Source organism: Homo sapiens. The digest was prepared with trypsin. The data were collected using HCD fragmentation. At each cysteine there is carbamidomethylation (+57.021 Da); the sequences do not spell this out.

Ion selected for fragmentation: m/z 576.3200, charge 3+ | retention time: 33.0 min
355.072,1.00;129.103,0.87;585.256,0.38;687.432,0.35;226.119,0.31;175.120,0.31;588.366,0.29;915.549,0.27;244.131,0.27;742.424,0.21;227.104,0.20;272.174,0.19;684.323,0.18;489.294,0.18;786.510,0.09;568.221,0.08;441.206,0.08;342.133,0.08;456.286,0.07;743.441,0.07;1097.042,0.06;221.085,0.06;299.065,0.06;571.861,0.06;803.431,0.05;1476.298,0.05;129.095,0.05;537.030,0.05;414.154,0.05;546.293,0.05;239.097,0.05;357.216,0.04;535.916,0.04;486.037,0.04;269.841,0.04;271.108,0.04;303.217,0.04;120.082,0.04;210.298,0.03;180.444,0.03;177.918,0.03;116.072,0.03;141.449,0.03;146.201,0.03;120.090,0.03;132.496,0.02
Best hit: KDPEDVKEVVVWKR
Probability: 90%
PTMs: none; Formula: C78H127N21O23; Mass error: -1.9 ppm; Explained intensity: 50%; Taxon: Homo sapiens; Neutral mass: 1725.938 Da; Stretches of unproven order: K1-D2, P3-D5
Peak labels: 175.120 (y1), 303.217 (y2), 489.294 (y3), 588.366 (y4), 687.432 (y5), 786.510 (y6), 915.549 (y7), 571.861 (y9++), 742.424 (y12++), 244.131 (b2), 585.256 (b5), 684.323 (b6), 226.119 (b2-H2O), 227.104 (b2-NH3), 342.133 (internal DPE), 357.216 (internal VKE), 456.286 (internal VKEV)